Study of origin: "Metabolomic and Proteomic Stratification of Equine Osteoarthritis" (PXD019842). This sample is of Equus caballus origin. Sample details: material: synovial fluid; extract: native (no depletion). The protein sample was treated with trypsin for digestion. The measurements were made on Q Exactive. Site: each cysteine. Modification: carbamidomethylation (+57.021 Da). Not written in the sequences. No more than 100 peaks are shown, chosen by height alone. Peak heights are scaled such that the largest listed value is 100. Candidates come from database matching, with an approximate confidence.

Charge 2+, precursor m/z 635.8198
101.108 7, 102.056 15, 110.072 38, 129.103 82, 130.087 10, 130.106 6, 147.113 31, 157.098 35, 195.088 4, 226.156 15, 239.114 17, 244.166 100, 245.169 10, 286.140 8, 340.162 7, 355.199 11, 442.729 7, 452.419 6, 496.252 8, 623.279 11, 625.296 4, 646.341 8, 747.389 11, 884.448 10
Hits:
  GVETHTATTEPK (0.99)
Chemical formula: C53H87N15O21
Monoisotopic mass: 1269.6201 Da
Mass error: +3.9 ppm
Bonds covered: 7 of 11
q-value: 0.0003
Observed mass: 1269.625 Da
Termini: one end was not made by the enzyme
Order not shown by the fragments: G1-V2, A7-E10
Matched peaks: y2+ (244.166), a2+ (129.103), imm H (110.072), b2+ (157.098), y1+ (147.113), internal-TH (239.114), y2-H2O+ (226.156), imm E (102.056), y7+ (747.389), y3-H2O+ (355.199), y8+ (884.448), y1-NH3+ (130.087), y2+ iso1 (245.169), b3+ (286.140), y6+ (646.341), y8++ (442.729), imm K (101.108), internal-THT (340.162), a2+ iso1 (130.106), b6+ (625.296)